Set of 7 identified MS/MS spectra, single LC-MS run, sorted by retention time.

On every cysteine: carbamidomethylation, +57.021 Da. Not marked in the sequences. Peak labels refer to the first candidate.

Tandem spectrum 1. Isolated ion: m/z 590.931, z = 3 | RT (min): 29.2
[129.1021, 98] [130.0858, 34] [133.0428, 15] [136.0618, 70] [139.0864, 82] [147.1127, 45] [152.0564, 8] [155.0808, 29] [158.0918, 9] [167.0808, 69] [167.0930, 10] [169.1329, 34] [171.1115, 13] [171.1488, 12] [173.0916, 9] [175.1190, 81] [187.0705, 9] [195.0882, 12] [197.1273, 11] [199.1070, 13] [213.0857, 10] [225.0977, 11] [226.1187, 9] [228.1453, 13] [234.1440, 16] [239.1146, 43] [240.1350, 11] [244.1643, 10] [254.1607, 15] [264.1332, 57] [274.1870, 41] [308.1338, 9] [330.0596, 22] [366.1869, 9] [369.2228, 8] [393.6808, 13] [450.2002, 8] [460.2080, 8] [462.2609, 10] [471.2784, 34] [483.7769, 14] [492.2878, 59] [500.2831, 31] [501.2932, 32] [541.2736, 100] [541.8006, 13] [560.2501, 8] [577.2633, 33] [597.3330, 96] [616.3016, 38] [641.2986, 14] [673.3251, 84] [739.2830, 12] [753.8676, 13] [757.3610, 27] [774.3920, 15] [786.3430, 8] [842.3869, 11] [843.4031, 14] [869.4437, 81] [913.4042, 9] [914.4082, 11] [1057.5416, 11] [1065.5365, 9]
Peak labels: 673.3251 [y(6)], 175.1190 [y(1)], 869.4437 [y(8)], 167.0808 [b(2)-H3PO4], 264.1332 [b(3)-H3PO4], 616.3016 [y(5)], 753.8676 [y(15) 2+], 1057.5416 [y(10)], 158.0918 [y(1)-NH3]
Peptide: S[+79.9663]PPASGHSTPVGPTQDR (0.85)

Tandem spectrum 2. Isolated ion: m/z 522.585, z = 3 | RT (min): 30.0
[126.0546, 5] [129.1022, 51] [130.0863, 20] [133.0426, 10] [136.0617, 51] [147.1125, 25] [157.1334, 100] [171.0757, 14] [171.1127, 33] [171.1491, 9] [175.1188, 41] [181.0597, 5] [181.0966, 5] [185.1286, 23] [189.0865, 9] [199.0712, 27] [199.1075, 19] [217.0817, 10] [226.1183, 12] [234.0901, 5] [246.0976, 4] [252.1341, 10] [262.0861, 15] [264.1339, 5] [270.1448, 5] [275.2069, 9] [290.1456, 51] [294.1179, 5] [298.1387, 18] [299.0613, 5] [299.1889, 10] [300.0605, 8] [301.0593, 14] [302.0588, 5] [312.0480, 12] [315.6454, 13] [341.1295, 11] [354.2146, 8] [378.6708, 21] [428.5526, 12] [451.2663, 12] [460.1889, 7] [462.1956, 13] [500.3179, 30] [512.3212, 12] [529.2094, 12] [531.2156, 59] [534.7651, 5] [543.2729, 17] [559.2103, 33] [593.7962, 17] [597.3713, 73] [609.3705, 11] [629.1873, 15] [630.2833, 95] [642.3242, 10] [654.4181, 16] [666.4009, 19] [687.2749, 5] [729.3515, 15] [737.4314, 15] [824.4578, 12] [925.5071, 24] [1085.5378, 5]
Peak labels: 157.1334 [a(2)], 597.3713 [y(5)], 129.1022 [y(1)-H2O], 500.3179 [y(4)], 147.1125 [y(1)], 925.5071 [y(9)-H3PO4], 185.1286 [b(2)], 130.0863 [y(1)-NH3], 593.7962 [y(11)-H3PO4 2+], 543.2729 [y(10)-H3PO4 2+], 737.4314 [y(7)-H3PO4], 824.4578 [y(8)-H3PO4], 451.2663 [PPQK internal], 642.3242 [y(12)-H3PO4 2+], 133.0426 [imm. C(cam)], 299.1889 [y(5) 2+], 275.2069 [y(2)], 354.2146 [PQK internal], 1085.5378 [y(10)-H3PO4]
Peptide: ALPTCTSAS[+79.9663]PPQKK (0.95)

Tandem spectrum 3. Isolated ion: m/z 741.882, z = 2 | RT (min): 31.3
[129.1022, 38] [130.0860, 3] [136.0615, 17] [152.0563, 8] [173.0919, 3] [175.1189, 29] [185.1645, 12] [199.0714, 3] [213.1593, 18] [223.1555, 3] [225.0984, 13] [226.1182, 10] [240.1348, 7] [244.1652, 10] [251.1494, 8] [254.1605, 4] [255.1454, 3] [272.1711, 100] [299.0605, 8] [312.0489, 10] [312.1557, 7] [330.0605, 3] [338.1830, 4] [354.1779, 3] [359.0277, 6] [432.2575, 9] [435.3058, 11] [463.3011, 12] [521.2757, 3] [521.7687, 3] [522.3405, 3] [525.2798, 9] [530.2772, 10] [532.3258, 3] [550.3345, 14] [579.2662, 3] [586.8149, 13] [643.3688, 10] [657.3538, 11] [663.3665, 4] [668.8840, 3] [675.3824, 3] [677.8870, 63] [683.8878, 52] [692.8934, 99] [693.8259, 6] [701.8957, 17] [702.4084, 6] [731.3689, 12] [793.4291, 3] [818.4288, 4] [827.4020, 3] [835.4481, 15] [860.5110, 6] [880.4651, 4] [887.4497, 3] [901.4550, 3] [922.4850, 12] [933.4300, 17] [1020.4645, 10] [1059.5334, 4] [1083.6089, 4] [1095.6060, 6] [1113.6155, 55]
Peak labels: 272.1711 [y(2)], 692.8934 [precursor-H3PO4 2+], 1113.6155 [b(11)-H3PO4], 175.1189 [y(1)], 213.1593 [b(2)], 933.4300 [y(8)], 835.4481 [y(8)-H3PO4], 550.3345 [b(5)], 586.8149 [y(11)-H3PO4 2+], 225.0984 [HS internal], 185.1645 [a(2)], 922.4850 [y(9)-H3PO4], 463.3011 [b(4)], 435.3058 [a(4)], 1020.4645 [y(9)], 530.2772 [y(10)-H3PO4 2+], 525.2798 [y(5)-H3PO4], 251.1494 [LH internal], 860.5110 [b(8)], 254.1605 [y(2)-H2O], 338.1830 [LHS internal], 1059.5334 [y(10)-H3PO4], 532.3258 [b(5)-H2O], 522.3405 [a(5)], 579.2662 [y(10) 2+], 223.1555 [LH-CO internal], 255.1454 [y(2)-NH3]
Peptide: VLLHSPGRPSS[+79.9663]PR (0.98)

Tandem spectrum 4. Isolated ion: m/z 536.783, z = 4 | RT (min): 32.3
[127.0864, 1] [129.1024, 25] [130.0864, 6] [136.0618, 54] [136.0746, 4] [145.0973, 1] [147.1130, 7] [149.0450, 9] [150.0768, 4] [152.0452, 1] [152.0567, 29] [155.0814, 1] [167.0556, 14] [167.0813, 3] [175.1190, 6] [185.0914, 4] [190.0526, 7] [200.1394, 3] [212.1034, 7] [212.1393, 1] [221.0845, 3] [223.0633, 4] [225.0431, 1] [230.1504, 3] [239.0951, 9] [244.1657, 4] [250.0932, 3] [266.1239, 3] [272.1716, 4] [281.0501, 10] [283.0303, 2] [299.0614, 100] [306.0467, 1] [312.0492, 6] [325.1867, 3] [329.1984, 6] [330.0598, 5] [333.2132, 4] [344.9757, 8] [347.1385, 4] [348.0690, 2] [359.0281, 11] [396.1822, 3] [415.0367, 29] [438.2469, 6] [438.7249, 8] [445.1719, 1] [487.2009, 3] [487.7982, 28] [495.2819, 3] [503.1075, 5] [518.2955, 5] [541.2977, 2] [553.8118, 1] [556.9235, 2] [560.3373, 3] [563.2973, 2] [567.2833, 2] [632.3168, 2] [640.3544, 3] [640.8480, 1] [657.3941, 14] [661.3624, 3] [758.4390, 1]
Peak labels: 129.1024 [y(1)-H2O], 657.3941 [y(6)], 147.1130 [y(1)], 130.0864 [y(1)-NH3], 329.1984 [y(6) 2+], 333.2132 [y(3)], 560.3373 [y(5)], 495.2819 [b(9)-H3PO4 2+], 230.1504 [b(2)], 212.1393 [b(2)-H2O], 758.4390 [y(7)]
Peptide: KTKPPRPDS[+79.9663]PTTTPNISVK (0.85)

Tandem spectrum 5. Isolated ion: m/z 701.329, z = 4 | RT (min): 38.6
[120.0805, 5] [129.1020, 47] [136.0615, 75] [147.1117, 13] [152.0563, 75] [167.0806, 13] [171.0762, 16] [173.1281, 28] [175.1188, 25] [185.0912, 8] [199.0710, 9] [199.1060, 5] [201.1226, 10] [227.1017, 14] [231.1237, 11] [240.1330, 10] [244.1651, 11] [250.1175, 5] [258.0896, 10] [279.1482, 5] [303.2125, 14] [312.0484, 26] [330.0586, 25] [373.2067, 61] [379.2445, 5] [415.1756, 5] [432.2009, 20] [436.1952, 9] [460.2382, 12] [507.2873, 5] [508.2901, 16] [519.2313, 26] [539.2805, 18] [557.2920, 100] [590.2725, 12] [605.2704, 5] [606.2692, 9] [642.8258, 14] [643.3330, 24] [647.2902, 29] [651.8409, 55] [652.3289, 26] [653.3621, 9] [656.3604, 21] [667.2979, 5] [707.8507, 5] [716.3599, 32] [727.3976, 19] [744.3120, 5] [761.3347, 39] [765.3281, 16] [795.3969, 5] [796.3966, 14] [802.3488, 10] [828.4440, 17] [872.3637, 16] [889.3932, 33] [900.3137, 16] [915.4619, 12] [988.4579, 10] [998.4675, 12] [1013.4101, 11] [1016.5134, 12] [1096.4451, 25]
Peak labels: 557.2920 [y(5)], 373.2067 [y(3)], 651.8409 [b(11)-H3PO4 2+], 129.1020 [y(1)-H2O], 716.3599 [b(12)-H3PO4 2+], 656.3604 [y(6)], 727.3976 [y(7)], 539.2805 [y(5)-H2O], 828.4440 [y(8)], 147.1117 [y(1)], 460.2382 [y(4)], 1016.5134 [y(10)], 915.4619 [y(9)], 379.2445 [b(3)], 279.1482 [y(5) 2+]
Peptide: KHIKEEPLS[+79.9663]EEEPCTSTAVPSPEK (0.98)

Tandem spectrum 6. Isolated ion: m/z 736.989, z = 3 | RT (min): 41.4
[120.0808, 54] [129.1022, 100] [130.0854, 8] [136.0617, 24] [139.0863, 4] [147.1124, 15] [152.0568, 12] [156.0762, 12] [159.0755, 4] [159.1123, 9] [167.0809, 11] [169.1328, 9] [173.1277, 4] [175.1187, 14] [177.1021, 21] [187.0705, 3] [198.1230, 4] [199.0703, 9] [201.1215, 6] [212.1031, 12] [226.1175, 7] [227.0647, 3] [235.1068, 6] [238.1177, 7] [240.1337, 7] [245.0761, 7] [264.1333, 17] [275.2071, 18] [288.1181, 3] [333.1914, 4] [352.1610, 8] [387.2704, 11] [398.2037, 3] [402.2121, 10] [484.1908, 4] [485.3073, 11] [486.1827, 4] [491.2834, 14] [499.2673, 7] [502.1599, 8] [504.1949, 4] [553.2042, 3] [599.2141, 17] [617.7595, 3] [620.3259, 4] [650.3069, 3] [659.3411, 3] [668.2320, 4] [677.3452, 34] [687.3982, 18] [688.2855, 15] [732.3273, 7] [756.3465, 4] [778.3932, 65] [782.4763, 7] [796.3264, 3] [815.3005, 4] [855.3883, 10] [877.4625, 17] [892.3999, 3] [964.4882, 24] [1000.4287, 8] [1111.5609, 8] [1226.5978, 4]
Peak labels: 129.1022 [y(1)-H2O], 778.3932 [y(7)], 120.0808 [imm. F], 677.3452 [y(6)], 964.4882 [y(9)], 177.1021 [a(2)], 275.2071 [y(2)], 877.4625 [y(8)], 599.2141 [PPCED internal], 147.1124 [y(1)], 491.2834 [y(4)], 402.2121 [b(4)-H3PO4], 855.3883 [y(15) 2+], 502.1599 [PCED internal], 130.0854 [y(1)-NH3], 1111.5609 [y(10)], 499.2673 [b(5)-H3PO4], 245.0761 [ED internal], 235.1068 [FS internal], 201.1215 [VT internal], 159.0755 [TG internal], 756.3465 [b(7)-H3PO4], 173.1277 [VT-CO internal], 620.3259 [y(5)], 333.1914 [b(3)], 1226.5978 [y(11)], 659.3411 [y(6)-H2O], 227.0647 [ED-H2O internal], 288.1181 [TGE internal], 187.0705 [GE internal], 617.7595 [b(11)-H3PO4 2+]
Peptide: GFKS[+79.9663]PPCEDFSVTGESEKK (0.99)

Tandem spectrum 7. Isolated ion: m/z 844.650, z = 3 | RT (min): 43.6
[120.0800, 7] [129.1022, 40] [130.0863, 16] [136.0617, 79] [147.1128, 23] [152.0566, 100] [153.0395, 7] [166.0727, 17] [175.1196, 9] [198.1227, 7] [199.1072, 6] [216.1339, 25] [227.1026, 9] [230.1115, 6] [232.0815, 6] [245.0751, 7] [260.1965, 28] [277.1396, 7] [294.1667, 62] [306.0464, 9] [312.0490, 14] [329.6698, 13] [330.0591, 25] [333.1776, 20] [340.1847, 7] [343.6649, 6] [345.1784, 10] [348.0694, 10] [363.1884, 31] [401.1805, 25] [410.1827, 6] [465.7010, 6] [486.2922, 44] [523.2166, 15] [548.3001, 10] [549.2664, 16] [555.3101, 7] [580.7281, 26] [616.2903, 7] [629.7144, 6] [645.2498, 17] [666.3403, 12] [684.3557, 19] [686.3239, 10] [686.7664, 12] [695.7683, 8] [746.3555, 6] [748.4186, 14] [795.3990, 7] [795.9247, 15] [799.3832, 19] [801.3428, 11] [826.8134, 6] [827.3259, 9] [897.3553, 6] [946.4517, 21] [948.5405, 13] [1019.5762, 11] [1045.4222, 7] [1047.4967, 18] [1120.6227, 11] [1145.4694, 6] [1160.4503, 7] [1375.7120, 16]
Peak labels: 294.1667 [b(2)], 486.2922 [y(4)], 129.1022 [y(1)-H2O], 363.1884 [b(3)-H3PO4], 260.1965 [y(2)], 580.7281 [b(9)-H3PO4 2+], 401.1805 [b(6)-H3PO4 2+], 147.1128 [y(1)], 946.4517 [y(8)-H3PO4], 799.3832 [y(7)-H3PO4], 684.3557 [y(6)-H3PO4], 1047.4967 [y(9)-H3PO4], 645.2498 [b(10)-H3PO4 2+], 549.2664 [b(4)-H3PO4], 130.0863 [y(1)-NH3], 523.2166 [b(8)-H3PO4 2+], 686.7664 [y(11)-NH3 2+], 801.3428 [b(6)-H3PO4], 686.3239 [b(5)-H3PO4], 227.1026 [PE internal], 695.7683 [b(11)-H3PO4 2+], 120.0800 [imm. F], 1160.4503 [b(9)-H3PO4], 245.0751 [DE internal], 340.1847 [PEL internal], 277.1396 [b(2)-NH3], 1045.4222 [b(8)-H3PO4], 555.3101 [y(5)-H3PO4], 465.7010 [b(7)-H3PO4 2+], 897.3553 [y(7)], 826.8134 [b(13)-H3PO4 2+], 1145.4694 [y(9)], 343.6649 [b(5)-H3PO4 2+], 629.7144 [b(9) 2+], 199.1072 [PE-CO internal]
Peptide: RHS[+79.9663]WHDEDDETFDES[+79.9663]PELK (0.99)

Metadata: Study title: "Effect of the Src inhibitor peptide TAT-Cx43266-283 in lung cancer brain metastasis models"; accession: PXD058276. The analysed material came from Mus musculus. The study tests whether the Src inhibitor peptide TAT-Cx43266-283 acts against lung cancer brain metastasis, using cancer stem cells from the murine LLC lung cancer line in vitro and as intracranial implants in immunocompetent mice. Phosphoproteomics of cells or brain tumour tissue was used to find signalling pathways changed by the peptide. Experimental condition: extract: phosphopeptides (titanium dioxide enrichment). Protein cleavage by trypsin. The mass spectrometer used for acquisition was Q Exactive.